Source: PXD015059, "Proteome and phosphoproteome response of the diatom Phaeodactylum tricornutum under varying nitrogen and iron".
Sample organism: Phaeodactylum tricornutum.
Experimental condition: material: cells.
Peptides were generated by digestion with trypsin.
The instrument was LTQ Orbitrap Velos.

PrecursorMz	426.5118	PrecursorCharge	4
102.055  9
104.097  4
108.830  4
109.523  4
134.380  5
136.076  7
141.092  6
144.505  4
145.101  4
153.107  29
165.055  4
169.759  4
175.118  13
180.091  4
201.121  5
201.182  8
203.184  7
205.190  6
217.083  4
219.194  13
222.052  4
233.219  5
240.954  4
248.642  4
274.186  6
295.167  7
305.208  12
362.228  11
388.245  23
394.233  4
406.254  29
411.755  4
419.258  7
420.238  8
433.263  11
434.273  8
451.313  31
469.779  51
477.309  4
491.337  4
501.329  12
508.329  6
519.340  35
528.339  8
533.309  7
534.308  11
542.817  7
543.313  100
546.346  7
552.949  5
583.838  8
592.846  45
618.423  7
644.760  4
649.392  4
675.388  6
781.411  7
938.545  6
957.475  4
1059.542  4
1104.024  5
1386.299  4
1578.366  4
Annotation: 175.118: y1, 419.258: y4²⁺, 938.545: y5, 469.779: y5²⁺, 543.313: y6²⁺, 592.846: y7²⁺, 649.392: y8²⁺, 433.263: y8³⁺, 406.254: b1, 519.340: b2, 618.423: b3, 534.308: y6-H2O²⁺, 583.838: y7-H2O²⁺, 501.329: b2-H2O, 491.337: a2, 102.055: imm(E), 305.208: whole tag
Candidate peptides:
- (itraq8)-TIVFTETK(itraq8)R (confident)
Precursor mass error: -3.4 ppm
Taxon: Phaeodactylum tricornutum
Residues whose order the peaks leave open: E6-K8